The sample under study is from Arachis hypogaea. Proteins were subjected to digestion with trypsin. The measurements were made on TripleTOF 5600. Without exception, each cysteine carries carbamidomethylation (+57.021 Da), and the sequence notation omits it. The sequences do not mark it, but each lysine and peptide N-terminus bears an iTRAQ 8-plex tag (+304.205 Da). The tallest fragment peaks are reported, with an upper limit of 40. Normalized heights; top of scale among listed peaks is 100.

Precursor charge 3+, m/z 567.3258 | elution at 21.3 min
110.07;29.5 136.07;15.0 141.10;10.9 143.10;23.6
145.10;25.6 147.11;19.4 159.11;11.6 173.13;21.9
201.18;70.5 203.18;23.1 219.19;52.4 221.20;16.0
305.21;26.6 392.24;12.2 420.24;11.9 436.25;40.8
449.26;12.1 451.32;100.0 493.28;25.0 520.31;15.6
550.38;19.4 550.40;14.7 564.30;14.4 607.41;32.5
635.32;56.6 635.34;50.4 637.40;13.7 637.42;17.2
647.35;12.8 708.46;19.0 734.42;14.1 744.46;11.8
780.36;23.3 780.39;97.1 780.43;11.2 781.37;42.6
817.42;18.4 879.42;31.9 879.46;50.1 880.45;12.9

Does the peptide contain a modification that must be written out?
Modifications to report: none.

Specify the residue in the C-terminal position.
K, lysine.

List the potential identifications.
{"MGATDVIASVK": "99%"}

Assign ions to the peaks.
436.25 b1+
451.32 y1+
493.28 b2+
564.30 b3+
637.42 y3+
647.35 b4-H2O+
708.46 y4+
780.39 b5+
879.46 b6+

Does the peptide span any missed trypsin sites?
Zero missed sites.

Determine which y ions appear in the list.
y1, y3 and y4.

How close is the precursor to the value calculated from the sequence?
The error is -14.3 ppm relative to the theoretical m/z of 567.3339.